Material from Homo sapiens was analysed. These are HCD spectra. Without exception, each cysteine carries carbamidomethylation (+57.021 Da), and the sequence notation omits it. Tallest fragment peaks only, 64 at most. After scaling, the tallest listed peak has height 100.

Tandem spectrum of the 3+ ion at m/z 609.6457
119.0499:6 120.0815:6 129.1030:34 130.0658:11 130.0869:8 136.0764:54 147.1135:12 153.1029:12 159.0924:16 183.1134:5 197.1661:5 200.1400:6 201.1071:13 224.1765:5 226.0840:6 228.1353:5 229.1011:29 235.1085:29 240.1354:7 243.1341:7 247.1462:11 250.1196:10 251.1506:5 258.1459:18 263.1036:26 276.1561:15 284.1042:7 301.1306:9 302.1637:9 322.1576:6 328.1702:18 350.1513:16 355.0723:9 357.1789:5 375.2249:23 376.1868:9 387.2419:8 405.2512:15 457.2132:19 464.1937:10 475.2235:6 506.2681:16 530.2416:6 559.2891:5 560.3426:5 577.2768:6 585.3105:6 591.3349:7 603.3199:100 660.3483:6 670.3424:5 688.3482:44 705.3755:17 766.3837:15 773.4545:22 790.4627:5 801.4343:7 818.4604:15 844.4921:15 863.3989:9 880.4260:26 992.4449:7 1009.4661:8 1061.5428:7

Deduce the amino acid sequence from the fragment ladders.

Precursor neutral mass is 1825.915 Da (m/z 609.6457, charge state 3+).

y series, C-terminal residue first, counted from water plus a proton (19.018):
y1 147.1135: +128.0957 = K
y2 276.1561: +129.0426 = E
y3 375.2249: +99.0688 = V
y4 506.2681: +131.0432 = M
y5 603.3199: +97.0518 = P
y6 766.3837: +163.0638 = Y
y7 880.4260: +114.0423 = N
y8 1009.4661: +129.0401 = E
The whole peptide (MH+) lies 817.46 above the last y ion, matching a stretch that the mass alone does not identify

b series, N-terminal residue first, counted from a proton (1.007):
b? 405.2512: +404.2439 = a stretch that the mass alone does not identify
b? 591.3349: +186.0837 = W
b? 705.3755: +114.0406 = N
b? 818.4604: +113.0849 = L/I
b? 1061.5428: +243.0824 = tentatively D + Q, or E + N, or G + W, order unknown

These singly charged ions give only part of the sequence: <404.2439>WNLENYPMVEK. L stands for leucine or isoleucine, which have the same mass.

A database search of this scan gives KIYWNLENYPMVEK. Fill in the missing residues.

404.2439 = KIY (calculated 404.242)
Calculated mass 1825.907 Da; observed 1825.915 Da.

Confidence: 99%
Assignments: 129.1030 is y1-18; 130.0869 is y1-17; 136.0764 is Imm-Y; 147.1135 is y1; 159.0924 is Imm-W; 200.1400 is int NL-28; 201.1071 is int PM-28; 224.1765 is b2-18; 228.1353 is int NL; 229.1011 is int PM; 243.1341 is int LE; 258.1459 is y2-18; 276.1561 is y2; 301.1306 is int WN; 302.1637 is y5(2+); 322.1576 is int YW-28; 328.1702 is int PMV; 350.1513 is int YW; 357.1789 is int NLE; 375.2249 is y3; 387.2419 is b3-18; 405.2512 is b3; 457.2132 is int PMVE; 464.1937 is int YWN; 506.2681 is y4; 577.2768 is int IYWN; 585.3105 is y5-18; 591.3349 is b4; 603.3199 is y5; 688.3482 is b5-17; 705.3755 is b5; 766.3837 is y6; 790.4627 is a6; 801.4343 is b6-17; 818.4604 is b6; 863.3989 is y7-17; 880.4260 is y7; 992.4449 is y8-17; 1009.4661 is y8; 1061.5428 is b8